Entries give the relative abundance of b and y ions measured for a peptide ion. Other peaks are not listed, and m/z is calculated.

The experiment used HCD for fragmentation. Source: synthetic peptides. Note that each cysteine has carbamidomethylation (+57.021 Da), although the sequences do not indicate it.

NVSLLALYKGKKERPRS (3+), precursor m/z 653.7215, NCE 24
214.119 <300> "b(2)";
301.151 <50> "b(3)";
414.235 <30> "b(4)";
479.283 <30> "y(8)(2+)";
527.319 <20> "b(5)";
543.331 <20> "y(9)(2+)";
598.356 <20> "b(6)";
624.862 <90> "y(10)(2+)";
644.347 <40> "y(5)";
681.404 <110> "y(11)(2+)";
716.923 <310> "y(12)(2+)";
773.465 <300> "y(13)(2+)";
830.007 <150> "y(14)(2+)";
873.523 <999> "y(15)(2+)";
923.057 <10> "y(16)(2+)"

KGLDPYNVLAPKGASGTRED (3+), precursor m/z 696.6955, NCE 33
134.045 <30> "y(1)";
186.124 <120> "b(2)";
299.208 <100> "b(3)";
337.679 <10> "b(6)(2+)";
394.701 <140> "b(7)(2+)";
414.235 <619> "b(4)";
419.188 <10> "y(3)";
444.235 <120> "b(8)(2+)";
460.725 <210> "y(9)(2+)";
500.777 <30> "b(9)(2+)";
509.252 <789> "y(10)(2+)";
511.287 <30> "b(5)";
520.236 <10> "y(4)";
536.295 <30> "b(10)(2+)";
544.770 <210> "y(11)(2+)";
577.258 <90> "y(5)";
601.312 <60> "y(12)(2+)";
650.846 <30> "y(13)(2+)";
664.290 <190> "y(6)";
674.351 <100> "b(6)";
677.380 <20> "b(13)(2+)";
707.868 <80> "y(14)(2+)";
735.327 <130> "y(7)";
788.394 <370> "b(7)";
789.400 <160> "y(15)(2+)";
792.348 <919> "y(8)";
837.926 <629> "y(16)(2+)";
887.462 <480> "b(8)";
895.439 <120> "y(17)(2+)";
920.443 <180> "y(9)";
951.981 <30> "y(18)(2+)";
980.492 <140> "y(19)(2+)";
1000.546 <180> "b(9)";
1017.496 <999> "y(10)";
1071.583 <280> "b(10)";
1088.533 <380> "y(11)";
1201.617 <190> "y(12)";
1300.686 <30> "y(13)";
1414.729 <30> "y(14)"

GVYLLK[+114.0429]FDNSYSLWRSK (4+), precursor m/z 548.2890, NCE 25
147.113 <40> "y(1)";
157.097 <130> "b(2)";
288.666 <10> "y(4)(2+)";
320.160 <90> "b(3)";
345.208 <20> "y(5)(2+)";
388.724 <10> "y(6)(2+)";
390.246 <40> "y(3)";
433.245 <50> "b(4)";
468.230 <30> "y(11)(3+)";
513.772 <40> "y(8)(2+)";
546.329 <20> "b(5)";
548.943 <180> "y(12)(3+)";
570.793 <120> "y(9)(2+)";
576.325 <50> "y(4)";
586.637 <380> "y(13)(3+)";
624.332 <260> "y(14)(3+)";
628.307 <130> "y(10)(2+)";
678.686 <999> "y(15)(3+)";
689.409 <20> "y(5)";
701.841 <260> "y(11)(2+)";
776.441 <80> "y(6)";
788.466 <30> "b(6)";
822.910 <180> "y(12)(2+)";
879.452 <230> "y(13)(2+)";
935.994 <40> "y(14)(2+)"

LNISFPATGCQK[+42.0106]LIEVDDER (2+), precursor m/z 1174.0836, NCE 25
175.119 <60> "y(1)";
228.134 <290> "b(2)";
304.162 <150> "y(2)";
341.218 <130> "b(3)";
419.188 <100> "y(3)";
428.250 <110> "b(4)";
534.215 <250> "y(4)";
575.319 <190> "b(5)";
633.284 <160> "y(5)";
743.409 <40> "b(7)";
762.326 <500> "y(6)";
802.883 <10> "y(13)(2+)";
844.456 <40> "b(8)";
875.411 <230> "y(7)";
886.928 <999> "y(15)(2+)";
960.462 <340> "y(16)(2+)";
988.495 <150> "y(8)";
1003.978 <100> "y(17)(2+)";
1060.520 <60> "y(18)(2+)";
1061.508 <50> "b(10)";
1158.600 <100> "y(9)";
1286.659 <50> "y(10)";
1359.673 <40> "b(12)";
1446.689 <60> "y(11)";
1472.757 <30> "b(13)";
1503.711 <200> "y(12)";
1585.841 <40> "b(14)";
1604.758 <120> "y(13)";
1675.796 <40> "y(14)";
1772.848 <539> "y(15)";
1919.917 <20> "y(16)"

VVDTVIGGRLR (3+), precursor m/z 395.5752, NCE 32
175.119 <430> "y(1)";
199.144 <90> "b(2)";
279.677 <30> "y(5)(2+)";
288.203 <70> "y(2)";
336.219 <170> "y(6)(2+)";
385.753 <150> "y(7)(2+)";
436.277 <759> "y(8)(2+)";
493.791 <999> "y(9)(2+)";
543.325 <460> "y(10)(2+)";
558.347 <290> "y(5)";
671.431 <240> "y(6)";
770.500 <70> "y(7)"

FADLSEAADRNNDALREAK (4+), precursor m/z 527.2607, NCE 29
147.113 <20> "y(1)";
218.150 <160> "y(2)";
219.113 <280> "b(2)";
334.140 <210> "b(3)";
344.211 <40> "y(6)(2+)";
396.214 <20> "y(10)(3+)";
481.915 <50> "y(13)(3+)";
524.929 <40> "y(14)(3+)";
553.940 <380> "y(15)(3+)";
587.283 <30> "b(16)(3+)";
591.634 <240> "y(16)(3+)";
593.818 <40> "y(10)(2+)";
629.977 <669> "y(17)(3+)";
651.331 <100> "y(11)(2+)";
653.656 <380> "y(18)(3+)";
686.850 <250> "y(12)(2+)";
722.369 <430> "y(13)(2+)";
786.890 <310> "y(14)(2+)";
830.406 <999> "y(15)(2+)";
886.948 <40> "y(16)(2+)"

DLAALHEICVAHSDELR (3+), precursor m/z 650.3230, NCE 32
175.119 <159> "y(1)";
229.118 <783> "b(2)";
288.203 <420> "y(2)";
300.155 <783> "b(3)";
371.193 <443> "b(4)";
378.685 <363> "y(6)(2+)";
414.204 <102> "y(7)(2+)";
417.246 <238> "y(3)";
463.738 <34> "y(8)(2+)";
484.277 <57> "b(5)";
512.250 <45> "b(9)(2+)";
532.273 <114> "y(4)";
543.753 <125> "y(9)(2+)";
600.296 <148> "y(10)(2+)";
619.305 <647> "y(5)";
621.336 <91> "b(6)";
664.817 <295> "y(11)(2+)";
665.832 <68> "b(12)(2+)";
709.348 <23> "b(13)(2+)";
733.346 <999> "y(12)(2+)";
750.378 <125> "b(7)";
756.363 <590> "y(6)";
766.862 <23> "b(14)(2+)";
789.888 <261> "y(13)(2+)";
825.407 <250> "y(14)(2+)";
827.401 <454> "y(7)";
831.383 <68> "b(15)(2+)";
860.925 <340> "y(15)(2+)";
863.462 <136> "b(8)";
926.469 <159> "y(8)";
1023.493 <114> "b(9)";
1086.500 <272> "y(9)";
1122.561 <57> "b(10)";
1193.598 <91> "b(11)";
1199.584 <216> "y(10)";
1328.626 <136> "y(11)";
1465.685 <11> "y(12)"